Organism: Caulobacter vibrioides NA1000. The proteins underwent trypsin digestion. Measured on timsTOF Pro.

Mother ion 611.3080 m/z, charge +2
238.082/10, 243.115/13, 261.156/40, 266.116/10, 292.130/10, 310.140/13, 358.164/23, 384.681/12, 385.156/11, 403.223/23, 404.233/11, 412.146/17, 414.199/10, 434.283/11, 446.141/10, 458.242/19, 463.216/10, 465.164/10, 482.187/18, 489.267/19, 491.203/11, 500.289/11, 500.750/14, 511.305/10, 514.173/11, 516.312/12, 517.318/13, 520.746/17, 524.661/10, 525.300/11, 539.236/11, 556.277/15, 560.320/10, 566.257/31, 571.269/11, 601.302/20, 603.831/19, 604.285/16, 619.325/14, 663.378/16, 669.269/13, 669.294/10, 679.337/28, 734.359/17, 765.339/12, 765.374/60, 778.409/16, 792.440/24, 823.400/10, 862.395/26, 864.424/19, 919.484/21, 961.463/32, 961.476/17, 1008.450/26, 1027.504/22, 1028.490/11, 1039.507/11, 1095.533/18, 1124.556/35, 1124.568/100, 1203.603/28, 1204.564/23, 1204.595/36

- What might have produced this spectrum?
  #1 PPYVFEEVNK (99%)

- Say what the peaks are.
  m/z 1124.568: y9
m/z 765.374: y6
m/z 261.156: y2
m/z 961.463: b8
m/z 862.395: b7
m/z 1027.504: y8
m/z 489.267: y4
m/z 765.339: internal PYVFEE